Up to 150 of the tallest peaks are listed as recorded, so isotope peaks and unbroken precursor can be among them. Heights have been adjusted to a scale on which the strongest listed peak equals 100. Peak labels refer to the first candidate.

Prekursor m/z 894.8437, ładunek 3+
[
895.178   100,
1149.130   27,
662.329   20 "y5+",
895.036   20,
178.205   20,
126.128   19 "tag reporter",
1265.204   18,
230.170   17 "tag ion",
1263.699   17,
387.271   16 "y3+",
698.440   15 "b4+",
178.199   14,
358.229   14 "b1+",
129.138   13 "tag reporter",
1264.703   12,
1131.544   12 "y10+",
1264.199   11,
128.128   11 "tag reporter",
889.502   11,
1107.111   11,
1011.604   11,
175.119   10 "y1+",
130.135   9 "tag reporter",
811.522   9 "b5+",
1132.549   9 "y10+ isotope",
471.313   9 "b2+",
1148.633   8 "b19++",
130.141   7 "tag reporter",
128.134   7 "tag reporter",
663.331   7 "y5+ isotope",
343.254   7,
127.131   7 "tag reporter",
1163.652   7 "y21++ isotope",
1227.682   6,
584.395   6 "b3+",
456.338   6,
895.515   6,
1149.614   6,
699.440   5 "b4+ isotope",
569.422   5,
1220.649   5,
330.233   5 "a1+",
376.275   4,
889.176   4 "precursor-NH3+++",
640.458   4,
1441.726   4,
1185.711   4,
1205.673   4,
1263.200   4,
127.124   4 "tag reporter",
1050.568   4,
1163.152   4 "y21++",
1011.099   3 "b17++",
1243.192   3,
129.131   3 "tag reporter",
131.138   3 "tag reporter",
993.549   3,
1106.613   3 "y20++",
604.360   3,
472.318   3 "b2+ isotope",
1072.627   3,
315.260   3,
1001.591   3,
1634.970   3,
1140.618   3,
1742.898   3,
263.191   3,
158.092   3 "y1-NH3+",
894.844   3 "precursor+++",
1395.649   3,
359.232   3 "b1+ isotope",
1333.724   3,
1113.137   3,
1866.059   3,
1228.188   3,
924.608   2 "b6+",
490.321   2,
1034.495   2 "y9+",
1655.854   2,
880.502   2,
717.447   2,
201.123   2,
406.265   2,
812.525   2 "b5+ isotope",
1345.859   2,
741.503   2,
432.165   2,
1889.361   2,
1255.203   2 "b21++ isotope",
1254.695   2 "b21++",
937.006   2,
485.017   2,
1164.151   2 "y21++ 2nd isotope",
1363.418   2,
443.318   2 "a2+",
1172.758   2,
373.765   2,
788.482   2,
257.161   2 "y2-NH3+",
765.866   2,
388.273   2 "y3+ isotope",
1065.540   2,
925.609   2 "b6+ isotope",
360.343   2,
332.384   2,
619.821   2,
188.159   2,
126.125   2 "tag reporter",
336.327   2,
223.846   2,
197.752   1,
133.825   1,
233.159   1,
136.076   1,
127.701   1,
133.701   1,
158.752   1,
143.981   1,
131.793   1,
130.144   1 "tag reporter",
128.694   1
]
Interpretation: [TMT6plex]-QILNILSTLGLRPSVADC[Carbamidomethyl]DIVR
Estimated probability: 0.99
Could also be: none
Molecular formula: C114[13C]4H205N32[15N]O35S | Theoretical neutral mass: 2681.5101 Da | Error: -0.3 ppm | Intensity explained: 40% | Bond coverage: 11 of 21 | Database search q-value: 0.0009 | Protein match: Hexokinase-4 (Gck, P52792) | Residues: 347-368 | Organism: Mus musculus | Neutral mass: 2681.509 Da | Order not fixed by the main ion series: S7-R12, S14-D17, C18-D19, I20-V21
Likely interfering peptide: [TMT6plex]-LLLATMEALNGGK[TMT6plex]/2 at m/z 895.04, with 376.275 y1+; 456.338 b2+; 490.321 y3+; 569.422 b3+; 604.360 y4+; 640.458 b4+; 717.447 y5+; 741.503 b5+; 788.482 y6+; 1001.591 b7+; 1072.627 b8+; 1149.614 y9+; 1185.711 b9+; 1220.649 y10+

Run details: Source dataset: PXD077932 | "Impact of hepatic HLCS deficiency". The sample comes from Mus musculus. Digestion enzyme: trypsin. Fragment spectra were generated by HCD and measured on Orbitrap Fusion Lumos.